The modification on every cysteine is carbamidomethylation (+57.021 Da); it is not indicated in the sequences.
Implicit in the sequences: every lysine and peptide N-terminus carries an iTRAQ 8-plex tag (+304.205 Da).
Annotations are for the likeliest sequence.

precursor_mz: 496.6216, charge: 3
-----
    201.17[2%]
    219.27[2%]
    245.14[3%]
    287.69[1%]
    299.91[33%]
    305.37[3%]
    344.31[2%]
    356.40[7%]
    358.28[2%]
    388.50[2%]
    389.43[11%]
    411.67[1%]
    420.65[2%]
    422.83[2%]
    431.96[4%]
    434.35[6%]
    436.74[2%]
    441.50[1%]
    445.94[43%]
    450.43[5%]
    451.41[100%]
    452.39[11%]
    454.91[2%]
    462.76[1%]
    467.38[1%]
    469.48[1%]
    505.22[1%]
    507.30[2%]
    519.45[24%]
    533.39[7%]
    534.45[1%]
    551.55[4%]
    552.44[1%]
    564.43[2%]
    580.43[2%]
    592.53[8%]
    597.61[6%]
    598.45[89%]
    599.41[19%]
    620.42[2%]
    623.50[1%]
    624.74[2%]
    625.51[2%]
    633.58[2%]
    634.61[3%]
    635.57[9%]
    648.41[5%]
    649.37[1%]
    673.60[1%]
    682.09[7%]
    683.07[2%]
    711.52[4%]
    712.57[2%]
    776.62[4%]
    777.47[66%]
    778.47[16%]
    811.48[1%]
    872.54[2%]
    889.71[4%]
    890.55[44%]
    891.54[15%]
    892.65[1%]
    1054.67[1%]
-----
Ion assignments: 451.41 (y1); 598.45 (y2); 299.91 (y2++); 711.52 (y3); 356.40 (y3++); 1054.67 (y6); 533.39 (b2); 648.41 (b3); 777.47 (b4); 389.43 (b4++); 890.55 (b5); 445.94 (b5++); 519.45 (b6++); 872.54 (b5-H2O); 452.39 (y1 iso1); 534.45 (b2 iso1); 599.41 (y2 iso1); 649.37 (b3 iso1); 712.57 (y3 iso1); 778.47 (b4 iso1); 891.54 (b5 iso1)
Putative peptide: EVDELFK
Estimated probability: 50%
Could also be: EVDEIFK [50%]

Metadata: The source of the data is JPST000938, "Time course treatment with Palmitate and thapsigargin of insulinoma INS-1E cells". The sample derives from Rattus rattus. Digestion of the proteins employed trypsin. Instrument: LTQ Orbitrap Velos (fragmentation by CID). Fragment m/z values are accurate only to about 0.5.